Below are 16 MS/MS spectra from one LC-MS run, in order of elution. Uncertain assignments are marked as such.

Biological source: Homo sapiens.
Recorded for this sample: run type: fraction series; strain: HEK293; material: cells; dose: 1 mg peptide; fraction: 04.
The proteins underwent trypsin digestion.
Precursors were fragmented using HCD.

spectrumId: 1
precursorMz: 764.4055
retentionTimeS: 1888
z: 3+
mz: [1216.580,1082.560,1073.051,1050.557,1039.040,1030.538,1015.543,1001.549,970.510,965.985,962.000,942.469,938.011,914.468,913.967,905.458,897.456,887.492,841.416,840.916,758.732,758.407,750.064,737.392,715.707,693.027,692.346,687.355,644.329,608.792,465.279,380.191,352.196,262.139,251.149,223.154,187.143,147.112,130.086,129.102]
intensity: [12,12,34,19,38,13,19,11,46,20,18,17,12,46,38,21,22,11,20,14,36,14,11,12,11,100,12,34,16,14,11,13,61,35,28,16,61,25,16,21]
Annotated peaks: 147.112 -> y1 +K; 262.139 -> y2 +D; 692.346 -> y12++; 913.967 -> y16++; 970.510 -> y17++ +L; 1039.040 -> y18++ +H; 693.027 -> y18+++; 352.196 -> b3 +TIH; 465.279 -> b4 +L; 1015.543 -> b18++; 1073.051 -> b19++ +D; 129.102 -> y1-H2O; 130.086 -> y1-NH3; 905.458 -> y16-NH3++; 962.000 -> y17-NH3++; 187.143 -> a2; 758.407 -> prec-H2O+++; 758.732 -> prec-NH3+++; 223.154 -> int(IH-CO); 251.149 -> int(IH); 914.468 -> y16++ isotope
Potential peptides:
* TIHLSSIRPPRLEGENTQDK, 90%
Molecular formula: C97H163N31O33; Bonds covered: 6 of 19

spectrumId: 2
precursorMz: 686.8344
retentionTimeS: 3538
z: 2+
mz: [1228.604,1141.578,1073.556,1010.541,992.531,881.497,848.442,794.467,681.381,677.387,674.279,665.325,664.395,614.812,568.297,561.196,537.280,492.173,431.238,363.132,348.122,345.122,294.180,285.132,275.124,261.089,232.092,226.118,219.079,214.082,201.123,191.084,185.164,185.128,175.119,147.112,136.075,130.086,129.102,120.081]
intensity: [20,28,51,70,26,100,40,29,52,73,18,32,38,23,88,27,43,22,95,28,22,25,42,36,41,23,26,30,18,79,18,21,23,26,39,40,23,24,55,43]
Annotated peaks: 147.112 -> y1 +K; 294.180 -> y2 +F; 431.238 -> y3 +H; 568.297 -> y4 +H; 681.381 -> y5 +I; 794.467 -> y6 +L; 881.497 -> y7 +S; 1010.541 -> y8 +E; 1141.578 -> y9 +M; 1228.604 -> y10 +S; 614.812 -> y10++; 232.092 -> b2 +[Carbamyl]-TS; 363.132 -> b3 +M; 492.173 -> b4 +E; 129.102 -> y1-H2O; 130.086 -> y1-NH3; 992.531 -> y8-H2O; 214.082 -> b2-H2O; 345.122 -> b3-H2O; 561.196 -> b5-H2O; 674.279 -> b6-H2O; 191.084 -> int(SM-CO); 201.123 -> int(SL); 219.079 -> int(SM); 261.089 -> int(ME); 275.124 -> int(HH); 285.132 -> int(HF); 348.122 -> int(SME); 120.081 -> imm F
Potential peptides:
* [Carbamyl]-TSMESLIHHFK, 99%
Molecular formula: C60H93N17O18S; Bonds covered: 10 of 10

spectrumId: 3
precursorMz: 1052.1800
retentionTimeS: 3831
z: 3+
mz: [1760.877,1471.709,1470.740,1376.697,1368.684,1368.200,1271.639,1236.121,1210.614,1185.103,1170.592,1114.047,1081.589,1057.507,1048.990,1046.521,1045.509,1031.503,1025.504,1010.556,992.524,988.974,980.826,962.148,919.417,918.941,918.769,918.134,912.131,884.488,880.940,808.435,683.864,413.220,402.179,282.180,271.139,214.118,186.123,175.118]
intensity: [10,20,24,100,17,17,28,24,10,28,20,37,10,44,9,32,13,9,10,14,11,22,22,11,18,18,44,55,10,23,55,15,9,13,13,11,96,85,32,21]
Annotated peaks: 175.118 -> y1 +R; 884.488 -> y8; 1210.614 -> y12; 683.864 -> y13++ +R; 1760.877 -> y17; 880.940 -> y17++; 988.974 -> y19++ +TD; 1057.507 -> y20++ +H; 1114.047 -> y21++ +L; 1170.592 -> y22++ +L; 1236.121 -> y23++ +M; 1271.639 -> y24++ +A; 1376.697 -> y26++ +PI; 1470.740 -> y28++ +GM; 980.826 -> y28+++; 214.118 -> b2 +NV; 271.139 -> b3 +G; 402.179 -> b4 +M; 1048.990 -> y20-NH3++; 186.123 -> a2; 282.180 -> int(PIA); 413.220 -> int(MPIA)
Potential peptides:
* NVGMPIAMLLHTDGAHERPGGDATVTISHR with an M+1 precursor, 90%
Molecular formula: C133H217N43O42S2; Bonds covered: 14 of 29

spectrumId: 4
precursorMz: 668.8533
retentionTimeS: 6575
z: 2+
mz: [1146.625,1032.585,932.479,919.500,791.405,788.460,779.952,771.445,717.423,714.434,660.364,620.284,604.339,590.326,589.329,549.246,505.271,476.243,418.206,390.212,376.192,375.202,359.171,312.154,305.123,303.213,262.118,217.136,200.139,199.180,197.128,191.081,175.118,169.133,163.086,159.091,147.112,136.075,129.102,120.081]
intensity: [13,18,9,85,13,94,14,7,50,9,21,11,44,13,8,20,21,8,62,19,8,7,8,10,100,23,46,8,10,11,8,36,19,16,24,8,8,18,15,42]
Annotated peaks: 147.112 -> y1 +K; 303.213 -> y2 +R; 505.271 -> y4 +SD; 604.339 -> y5 +V; 717.423 -> y6 +I; 788.460 -> y7 +A; 919.500 -> y8 +M; 1032.585 -> y9 +L; 1146.625 -> y10 +N; 191.081 -> b1 +[Carbamyl]-F; 305.123 -> b2 +N; 418.206 -> b3 +L; 549.246 -> b4 +M; 620.284 -> b5 +A; 129.102 -> y1-H2O; 163.086 -> a1; 390.212 -> a3; 359.171 -> int(NLM); 120.081 -> imm F
Potential peptides:
* [Carbamyl]-FNLMAIVSDRK, 99%
Molecular formula: C58H97N17O17S; Bonds covered: 9 of 10

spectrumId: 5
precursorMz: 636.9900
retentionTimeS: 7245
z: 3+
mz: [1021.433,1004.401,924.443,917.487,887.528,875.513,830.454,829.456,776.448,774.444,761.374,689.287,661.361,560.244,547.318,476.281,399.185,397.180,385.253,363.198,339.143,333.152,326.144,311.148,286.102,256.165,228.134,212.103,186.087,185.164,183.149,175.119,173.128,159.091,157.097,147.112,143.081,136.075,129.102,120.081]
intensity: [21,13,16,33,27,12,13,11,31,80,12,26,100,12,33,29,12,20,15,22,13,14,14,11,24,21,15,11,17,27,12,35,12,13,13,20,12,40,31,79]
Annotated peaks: 175.119 -> y1 +R; 363.198 -> y3 +ST; 476.281 -> y4 +L; 547.318 -> y5 +A; 661.361 -> y6 +N; 774.444 -> y7 +I; 887.528 -> y8 +I; 212.103 -> b2 +PN; 326.144 -> b3 +N; 397.180 -> b4 +A; 560.244 -> b5 +Y; 689.287 -> b6 +E; 1021.433 -> b9 +FGQ; 1004.401 -> b9-NH3; 186.087 -> int(NA); 228.134 -> int(IN); 333.152 -> int(FGQ); 120.081 -> imm F; 136.075 -> imm Y
Potential peptides:
* PNNAYEFGQIINALSTR with an M+1 precursor, 90%
Molecular formula: C84H130N24O27; Bonds covered: 12 of 16

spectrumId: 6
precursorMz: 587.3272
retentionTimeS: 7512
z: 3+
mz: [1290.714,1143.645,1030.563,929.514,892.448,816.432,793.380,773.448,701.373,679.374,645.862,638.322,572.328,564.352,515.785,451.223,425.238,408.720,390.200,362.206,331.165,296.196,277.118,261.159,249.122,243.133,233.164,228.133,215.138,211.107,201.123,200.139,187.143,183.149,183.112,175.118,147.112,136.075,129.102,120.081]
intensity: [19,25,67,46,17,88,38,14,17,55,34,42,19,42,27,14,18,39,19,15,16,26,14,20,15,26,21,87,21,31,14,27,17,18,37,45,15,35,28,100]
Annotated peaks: 175.118 -> y1 +R; 564.352 -> y4 +YLL; 679.374 -> y5 +D; 816.432 -> y6 +H; 408.720 -> y6++; 929.514 -> y7 +L; 1030.563 -> y8 +T; 515.785 -> y8++; 1143.645 -> y9 +L; 572.328 -> y9++; 1290.714 -> y10 +F; 645.862 -> y10++; 228.133 -> b2 +LN; 701.373 -> y11-H2O++; 211.107 -> b2-NH3; 200.139 -> a2; 187.143 -> int(LT-CO); 215.138 -> int(LT); 233.164 -> int(FL-CO); 243.133 -> int(LQ[Deamidated]); 249.122 -> int(Q[Deamidated]F-CO); 261.159 -> int(FL); 277.118 -> int(Q[Deamidated]F); 362.206 -> int(FLT); 390.200 -> int(LQ[Deamidated]F); 120.081 -> imm F; 136.075 -> imm Y
Potential peptides:
* LNLQ[Deamidated]FLTLHDYLLR, 95%
Molecular formula: C83H130N20O22; Bonds covered: 9 of 13

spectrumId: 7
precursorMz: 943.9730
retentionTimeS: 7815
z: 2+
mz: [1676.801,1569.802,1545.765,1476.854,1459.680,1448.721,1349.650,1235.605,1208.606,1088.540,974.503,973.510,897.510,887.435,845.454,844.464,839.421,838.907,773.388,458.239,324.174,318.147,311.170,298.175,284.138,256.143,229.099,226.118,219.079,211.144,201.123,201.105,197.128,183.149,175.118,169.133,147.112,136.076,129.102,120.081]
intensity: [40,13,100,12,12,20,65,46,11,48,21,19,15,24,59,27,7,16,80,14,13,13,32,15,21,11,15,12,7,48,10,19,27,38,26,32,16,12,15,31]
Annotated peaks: 175.118 -> y1 +R; 845.454 -> y7; 974.503 -> y8 +E; 1088.540 -> y9 +N; 1235.605 -> y10 +F; 1349.650 -> y11 +N; 1448.721 -> y12 +V; 1545.765 -> y13 +P; 773.388 -> y13++; 1676.801 -> y14 +M; 838.907 -> y14++; 887.435 -> y15++ +P; 211.144 -> b2 +IP; 324.174 -> b3-H2O; 183.149 -> a2; 169.133 -> int(PV-CO); 197.128 -> int(PV); 201.105 -> int(PM-CO); 201.123 -> int(LS); 219.079 -> int(SM); 229.099 -> int(PM); 298.175 -> int(PLS); 311.170 -> int(PVN); 458.239 -> int(PVNF); 120.081 -> imm F
Potential peptides:
* IPMPVNFNEPLSMLQ[Deamidated]R, 80%
* IPMPVNFN[Deamidated]EPLSMLQR, 20%

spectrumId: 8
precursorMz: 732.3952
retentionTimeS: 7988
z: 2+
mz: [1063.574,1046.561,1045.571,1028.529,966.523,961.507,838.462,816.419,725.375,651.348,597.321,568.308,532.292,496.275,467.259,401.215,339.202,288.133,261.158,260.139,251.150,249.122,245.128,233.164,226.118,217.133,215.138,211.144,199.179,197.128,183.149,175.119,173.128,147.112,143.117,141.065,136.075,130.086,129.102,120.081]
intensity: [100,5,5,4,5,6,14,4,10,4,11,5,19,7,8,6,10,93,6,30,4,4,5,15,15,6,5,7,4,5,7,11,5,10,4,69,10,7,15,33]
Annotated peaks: 147.112 -> y1 +K; 496.275 -> y4 +TFT; 597.321 -> y5 +T; 725.375 -> y6 +Q; 838.462 -> y7 +L; 966.523 -> y8 +Q; 1063.574 -> y9 +P; 532.292 -> y9++; 141.065 -> b1 +[Carbamyl]-P; 288.133 -> b2 +F; 401.215 -> b3 +L; 129.102 -> y1-H2O; 130.086 -> y1-NH3; 1045.571 -> y9-H2O; 260.139 -> a2; 183.149 -> int(LP-CO); 211.144 -> int(LP); 226.118 -> int(PQ); 233.164 -> int(FL-CO); 249.122 -> int(TF); 261.158 -> int(FL); 339.202 -> int(LPQ); 467.259 -> int(PQLQ); 568.308 -> int(PQLQT); 120.081 -> imm F
Potential peptides:
* [Carbamyl]-PFLPQLQTTFTK, 99%
Molecular formula: C69H106N16O19; Bonds covered: 9 of 11

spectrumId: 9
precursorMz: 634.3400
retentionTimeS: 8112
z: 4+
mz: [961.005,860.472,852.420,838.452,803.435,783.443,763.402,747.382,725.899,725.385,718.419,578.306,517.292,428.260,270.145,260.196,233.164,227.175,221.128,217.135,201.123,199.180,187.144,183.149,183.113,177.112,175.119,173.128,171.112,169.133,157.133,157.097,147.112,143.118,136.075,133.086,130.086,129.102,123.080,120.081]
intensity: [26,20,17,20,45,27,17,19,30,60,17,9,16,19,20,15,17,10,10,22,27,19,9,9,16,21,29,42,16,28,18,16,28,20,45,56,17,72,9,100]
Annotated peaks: 175.119 -> y1 +R; 783.443 -> y7; 517.292 -> y9++ +HI; 725.385 -> y13++; 803.435 -> y15++ +GV; 961.005 -> y18++ +N[Deamidated]SL; 201.123 -> b2 +LS; 183.113 -> b2-H2O; 270.145 -> b3-H2O; 173.128 -> a2
Potential peptides:
* LSSLGGVN[Deamidated]SLGVSSLEHITHSLLGR, 90%
Molecular formula: C109H184N32O37; Bonds covered: 7 of 24

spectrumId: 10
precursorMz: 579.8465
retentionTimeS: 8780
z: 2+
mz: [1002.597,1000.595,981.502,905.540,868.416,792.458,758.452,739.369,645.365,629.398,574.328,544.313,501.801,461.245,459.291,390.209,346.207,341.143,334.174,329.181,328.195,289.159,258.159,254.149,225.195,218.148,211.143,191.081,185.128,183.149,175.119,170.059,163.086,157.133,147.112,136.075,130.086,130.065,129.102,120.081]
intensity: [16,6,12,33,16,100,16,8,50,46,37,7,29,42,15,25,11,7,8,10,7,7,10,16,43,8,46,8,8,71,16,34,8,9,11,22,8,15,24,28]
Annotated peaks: 147.112 -> y1 +K; 218.148 -> y2 +A; 346.207 -> y3 +Q; 459.291 -> y4 +L; 629.398 -> y6 +GL; 792.458 -> y7 +Y; 905.540 -> y8 +L; 1002.597 -> y9 +P; 501.801 -> y9++; 254.149 -> b2 +[Carbamyl]-LP; 130.086 -> y1-NH3; 328.195 -> y3-H2O; 329.181 -> y3-NH3; 129.102 -> a1; 334.174 -> int(LYG); 544.313 -> int(PLYGL); 136.075 -> imm Y
Potential peptides:
* [Carbamyl]-LPLYGLLQAK, 99%
Molecular formula: C55H91N13O14; Bonds covered: 8 of 9

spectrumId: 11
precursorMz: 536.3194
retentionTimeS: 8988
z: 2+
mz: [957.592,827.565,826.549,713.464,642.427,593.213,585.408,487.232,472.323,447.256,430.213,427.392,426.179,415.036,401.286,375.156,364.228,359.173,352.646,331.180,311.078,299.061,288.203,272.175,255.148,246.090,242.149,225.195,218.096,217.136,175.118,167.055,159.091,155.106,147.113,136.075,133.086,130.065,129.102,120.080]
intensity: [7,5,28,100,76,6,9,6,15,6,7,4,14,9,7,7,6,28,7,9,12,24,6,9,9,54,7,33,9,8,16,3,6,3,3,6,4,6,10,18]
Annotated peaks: 175.118 -> y1 +R; 288.203 -> y2 +L; 401.286 -> y3 +L; 472.323 -> y4 +A; 585.408 -> y5 +L; 642.427 -> y6 +G; 713.464 -> y7 +A; 826.549 -> y8 +I; 957.592 -> y9 +M; 246.090 -> b2 +[Carbamyl]-AM; 359.173 -> b3 +I; 430.213 -> b4 +A; 487.232 -> b5 +G; 218.096 -> a2; 331.180 -> a3; 242.149 -> int(IAG)
Potential peptides:
* [Carbamyl]-AMIAGLALLR, 99%
Molecular formula: C47H86N14O12S; Bonds covered: 9 of 9

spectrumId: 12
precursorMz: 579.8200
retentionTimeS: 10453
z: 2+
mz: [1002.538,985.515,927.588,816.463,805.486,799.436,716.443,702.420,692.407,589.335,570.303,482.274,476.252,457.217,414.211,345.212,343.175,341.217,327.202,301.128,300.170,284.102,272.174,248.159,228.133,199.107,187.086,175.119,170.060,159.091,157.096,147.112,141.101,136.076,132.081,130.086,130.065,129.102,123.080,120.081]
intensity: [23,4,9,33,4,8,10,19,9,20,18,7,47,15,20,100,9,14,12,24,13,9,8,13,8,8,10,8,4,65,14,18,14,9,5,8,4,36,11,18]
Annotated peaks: 147.112 -> y1 +K; 248.159 -> y2 +T; 345.212 -> y3 +P; 476.252 -> y4 +M; 589.335 -> y5 +L; 702.420 -> y6 +L; 816.463 -> y7 +N; 1002.538 -> y8 +W; 157.096 -> b1 +[Carbamyl]-L; 343.175 -> b2 +W; 457.217 -> b3 +N; 570.303 -> b4 +L; 130.086 -> y1-NH3; 327.202 -> y3-H2O; 799.436 -> y7-NH3; 985.515 -> y8-NH3; 129.102 -> a1; 199.107 -> int(PT); 228.133 -> int(NL); 301.128 -> int(WN); 341.217 -> int(NLL); 414.211 -> int(WNL); 159.091 -> imm W
Potential peptides:
* [Carbamyl]-LWNLLMPTK, 99%
Molecular formula: C54H87N13O13S; Bonds covered: 8 of 8

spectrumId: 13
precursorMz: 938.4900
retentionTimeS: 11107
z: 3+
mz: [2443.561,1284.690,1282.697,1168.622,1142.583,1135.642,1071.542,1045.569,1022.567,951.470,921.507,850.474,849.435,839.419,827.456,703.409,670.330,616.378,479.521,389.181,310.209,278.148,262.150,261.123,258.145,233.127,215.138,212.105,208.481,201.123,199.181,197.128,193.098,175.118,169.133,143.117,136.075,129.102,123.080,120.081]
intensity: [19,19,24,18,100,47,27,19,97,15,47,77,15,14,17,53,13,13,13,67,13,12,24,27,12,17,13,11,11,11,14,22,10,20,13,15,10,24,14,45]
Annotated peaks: 175.118 -> y1 +R; 262.150 -> y2 +S; 616.378 -> y5 +QLI; 703.409 -> y6 +S; 850.474 -> y7 +F; 921.507 -> y8 +A; 1022.567 -> y9 +T; 1135.642 -> y10 +L; 1282.697 -> y11 +F; 1071.542 -> b9; 1142.583 -> b10 +A; 839.419 -> b14++; 197.128 -> int(IT-H2O); 201.123 -> int(IS); 215.138 -> int(IT); 233.127 -> int(PY-CO); 261.123 -> int(PY); 389.181 -> int(PYQ); 120.081 -> imm F; 136.075 -> imm Y
Potential peptides:
* VITEHTNYLAPYQFLTAFSQLISR with an M+1 precursor, 90%
Molecular formula: C131H198N32O37; Bonds covered: 11 of 23

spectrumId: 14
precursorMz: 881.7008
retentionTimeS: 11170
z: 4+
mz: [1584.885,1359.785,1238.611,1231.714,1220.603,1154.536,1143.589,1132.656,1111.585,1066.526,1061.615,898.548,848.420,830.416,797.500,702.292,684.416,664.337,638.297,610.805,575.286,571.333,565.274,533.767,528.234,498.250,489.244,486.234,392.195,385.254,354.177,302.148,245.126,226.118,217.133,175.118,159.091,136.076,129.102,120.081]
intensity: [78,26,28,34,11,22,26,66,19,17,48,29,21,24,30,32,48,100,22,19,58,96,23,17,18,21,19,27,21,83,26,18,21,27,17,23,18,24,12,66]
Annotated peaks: 175.118 -> y1 +R; 385.254 -> y3 +PL; 571.333 -> y4 +W; 684.416 -> y5 +L; 797.500 -> y6 +L; 898.548 -> y7 +T; 1061.615 -> y8 +Y; 1132.656 -> y9 +A; 1231.714 -> y10 +V; 1359.785 -> y11 +Q; 1584.885 -> y13 +PQ; 1143.589 -> y18++; 565.274 -> b5; 664.337 -> b6 +V; 848.420 -> b8 +PS; 498.250 -> b9++ +F; 1066.526 -> b10 +A; 533.767 -> b10++; 1238.611 -> b12 +TA; 1111.585 -> y18-CH4SO++; 830.416 -> b8-H2O; 489.244 -> b9-H2O++; 575.286 -> b11-H2O++; 1220.603 -> b12-H2O; 610.805 -> b12-H2O++; 217.133 -> int(PF-CO); 226.118 -> int(PQ); 245.126 -> int(PF); 354.177 -> int(PQQ); 392.195 -> int(PFF); 702.292 -> int(PFFYM[Oxidation]); 120.081 -> imm F; 136.076 -> imm Y; 159.091 -> imm W
Potential peptides:
* IQHADVPSFATAPFFYM[Oxidation]PQQVAYTLLWPLR, 99%
Molecular formula: C169H243N39O42S; Bonds covered: 17 of 29

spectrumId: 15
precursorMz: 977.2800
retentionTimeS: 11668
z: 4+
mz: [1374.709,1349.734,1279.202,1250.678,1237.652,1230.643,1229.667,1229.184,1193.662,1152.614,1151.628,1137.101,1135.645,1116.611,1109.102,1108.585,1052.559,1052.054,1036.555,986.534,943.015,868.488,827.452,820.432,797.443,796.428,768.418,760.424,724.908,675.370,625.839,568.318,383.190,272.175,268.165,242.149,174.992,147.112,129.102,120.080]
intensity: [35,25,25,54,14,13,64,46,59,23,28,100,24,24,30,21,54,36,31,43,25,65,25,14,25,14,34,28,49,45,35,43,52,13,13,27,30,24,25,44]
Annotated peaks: 147.112 -> y1 +K; 1237.652 -> y10; 1374.709 -> y11 +H; 943.015 -> y16++; 986.534 -> y17++ +S; 1052.054 -> y18++ +M; 1108.585 -> y19++ +L; 1137.101 -> y20++ +G; 1193.662 -> y21++ +I; 1229.184 -> y22++ +A; 797.443 -> b8; 868.488 -> b9 +A; 1135.645 -> b12 +PAV; 1250.678 -> b13 +D; 1349.734 -> b14 +V; 129.102 -> a2; 242.149 -> int(LQ); 268.165 -> int(PAV); 383.190 -> int(PAVD); 120.080 -> imm F; 1052.559 -> y18++ isotope
Potential peptides:
* VGVTALQQAPAVDVVAIGLMSGQVIIHNIKFNETLMK with an M+1 precursor, 90%
Molecular formula: C175H294N46O50S2; Bonds covered: 15 of 36

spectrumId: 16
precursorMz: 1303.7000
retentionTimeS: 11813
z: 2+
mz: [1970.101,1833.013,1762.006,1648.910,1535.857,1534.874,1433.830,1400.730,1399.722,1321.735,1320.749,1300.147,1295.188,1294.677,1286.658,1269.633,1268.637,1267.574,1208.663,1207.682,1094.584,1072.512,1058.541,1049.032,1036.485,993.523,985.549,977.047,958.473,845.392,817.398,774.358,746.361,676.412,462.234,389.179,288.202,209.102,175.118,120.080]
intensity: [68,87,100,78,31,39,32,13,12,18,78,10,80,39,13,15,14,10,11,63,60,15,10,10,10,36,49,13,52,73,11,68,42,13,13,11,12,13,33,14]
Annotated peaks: 175.118 -> y1 +R; 288.202 -> y2 +L; 676.412 -> y5 +LFQ; 993.523 -> y8 +STE; 1094.584 -> y9 +T; 1207.682 -> y10 +L; 1320.749 -> y11 +L; 1433.830 -> y12 +I; 1534.874 -> y13 +T; 1648.910 -> y14 +N; 1762.006 -> y15 +L; 1833.013 -> y16 +A; 1970.101 -> y17 +H; 985.549 -> y17++; 774.358 -> b7; 845.392 -> b8 +A; 958.473 -> b9 +L; 1072.512 -> b10 +N; 1286.658 -> b12 +TI; 1399.722 -> b13 +L; 977.047 -> y17-NH3++; 389.179 -> b4-H2O; 1268.637 -> b12-H2O; 1269.633 -> b12-NH3; 746.361 -> a7; 817.398 -> a8; 1294.677 -> prec-H2O++; 1295.188 -> prec-NH3++; 209.102 -> int(HA); 120.080 -> imm F; 1400.730 -> b13 isotope
Potential peptides:
* FASTMVHALNTILLTSTELFQLR, 99%
Molecular formula: C118H192N30O34S; Bonds covered: 13 of 22